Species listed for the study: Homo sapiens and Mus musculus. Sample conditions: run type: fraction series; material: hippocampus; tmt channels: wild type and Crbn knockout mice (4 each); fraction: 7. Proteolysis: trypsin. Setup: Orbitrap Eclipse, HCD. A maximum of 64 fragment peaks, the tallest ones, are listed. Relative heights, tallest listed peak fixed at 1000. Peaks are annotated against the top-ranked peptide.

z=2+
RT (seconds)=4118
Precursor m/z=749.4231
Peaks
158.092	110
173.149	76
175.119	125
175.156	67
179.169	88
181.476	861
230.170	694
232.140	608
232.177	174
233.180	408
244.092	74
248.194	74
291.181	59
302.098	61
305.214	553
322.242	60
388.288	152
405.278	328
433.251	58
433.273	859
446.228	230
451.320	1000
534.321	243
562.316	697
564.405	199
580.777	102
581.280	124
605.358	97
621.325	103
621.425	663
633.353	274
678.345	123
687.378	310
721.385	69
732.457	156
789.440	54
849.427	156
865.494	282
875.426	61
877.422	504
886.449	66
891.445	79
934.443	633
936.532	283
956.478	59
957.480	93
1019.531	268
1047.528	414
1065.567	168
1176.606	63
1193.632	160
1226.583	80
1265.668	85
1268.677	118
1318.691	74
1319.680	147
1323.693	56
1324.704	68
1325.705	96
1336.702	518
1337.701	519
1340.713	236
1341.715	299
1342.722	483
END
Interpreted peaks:
- internal-DEG, 302.098
- cleaved tag, 305.214
- a1, 405.278
- y5^2, 433.251
- b1, 433.273
- y1, 451.320
- a2, 534.321
- b2, 562.316
- y2, 564.405
- a3, 605.358
- y3, 621.425
- b3, 633.353
- y4-18, 732.457
- a5, 849.427
- y5, 865.494
- b5, 877.422
- b6, 934.443
- y6, 936.532
- a7, 1019.531
- b7, 1047.528
- y7, 1065.567
Candidate sequences:
1. [TMTpro]-QEADEGLK[TMTpro], firm
Mods: a TMTpro tag on the N-terminus and a TMTpro tag on K8
Precursor error: -1.0 ppm
Intensity explained: 49%
From protein: WD repeat-containing protein 7 (Wdr7, Q920I9)
Neutral mass: 1496.832 Da
Order taken from the database: D4-E5